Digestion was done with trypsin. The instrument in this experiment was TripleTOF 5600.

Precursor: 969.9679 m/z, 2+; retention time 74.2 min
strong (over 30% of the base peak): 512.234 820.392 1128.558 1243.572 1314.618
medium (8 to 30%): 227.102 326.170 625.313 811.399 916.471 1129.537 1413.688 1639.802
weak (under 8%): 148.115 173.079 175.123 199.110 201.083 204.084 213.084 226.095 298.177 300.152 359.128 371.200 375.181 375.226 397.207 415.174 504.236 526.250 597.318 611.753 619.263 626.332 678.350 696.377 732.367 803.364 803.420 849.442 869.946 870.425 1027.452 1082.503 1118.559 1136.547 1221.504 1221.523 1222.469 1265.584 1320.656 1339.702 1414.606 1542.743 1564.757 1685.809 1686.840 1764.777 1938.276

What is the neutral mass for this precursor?
A neutral mass of 1937.921 Da follows from (m/z − 1.00728) × 2.

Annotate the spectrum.
y4 504.236
y5 +D 619.263
y6 +L 732.367
y8 +LA 916.471
y10 +PD 1128.558
y11 +D 1243.572
y12 +A 1314.618
y13 +V 1413.688
y14 +E 1542.743
y15 +P 1639.802
y15^2 820.392
b3 +EAV 300.152
b4 +P 397.207
b5 +E 526.250
b6 +V 625.313
b8 +AD 811.399
b11 +PDL 1136.547
b13 +AL 1320.656
b15 +DE 1564.757
b7-18 678.350
internal PE 227.102
internal VPE 326.170
internal PEVAD 512.234

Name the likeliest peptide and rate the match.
{"EAVPEVADPDLALDEAER": "almost certain"}

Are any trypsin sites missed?
No.

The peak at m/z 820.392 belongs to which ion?
m/z 820.392: y15^2, the last 15 residues (PEVADPDLALDEAER), charge 2+.

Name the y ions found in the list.
y4, y5, y6, y8, y10, y11, y12, y13, y14 and y15.

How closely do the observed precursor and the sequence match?
The error is -0.3 ppm, given a calculated m/z of 969.9682.